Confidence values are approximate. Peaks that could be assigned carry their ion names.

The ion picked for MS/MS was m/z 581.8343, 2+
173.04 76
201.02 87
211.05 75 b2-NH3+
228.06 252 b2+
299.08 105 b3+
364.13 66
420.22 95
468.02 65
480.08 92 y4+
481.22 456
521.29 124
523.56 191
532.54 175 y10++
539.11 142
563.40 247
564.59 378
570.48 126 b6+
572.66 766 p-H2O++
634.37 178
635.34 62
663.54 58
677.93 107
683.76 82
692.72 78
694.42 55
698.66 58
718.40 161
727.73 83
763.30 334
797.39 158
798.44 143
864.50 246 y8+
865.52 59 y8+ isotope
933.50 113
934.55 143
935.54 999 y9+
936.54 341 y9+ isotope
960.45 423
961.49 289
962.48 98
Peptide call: VQAGDVITIDK(+4.03) (99%)
Modifications: a SILAC label on K11; Formula: C50H83[2H]4N13O18; Theoretical neutral mass: 1161.6543 Da; Precursor mass error: -0.2 ppm; Share of listed intensity explained: 42%; Source protein: RuvB-like 2 (RUVBL2, Q9Y230); Location: 187-197; Protein's organism: Homo sapiens; Observed mass: 1161.654 Da

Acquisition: Organism(s): Homo sapiens. Affinity purification of GFP-tagged H/ACA RNP proteins (NAF1, NHP2, GAR1) from inducible HEK293 cells with SILAC labelling against control cells without the tagged protein. The aim is to map the interactome and the assembly intermediates of box H/ACA RNPs. The sample: strain: Flp-In T-REx 293; material: cells; time: 3 h induction. Proteolytic enzyme: trypsin. Data were collected on LTQ Orbitrap Elite. Fragment tolerance: 0.5 m/z.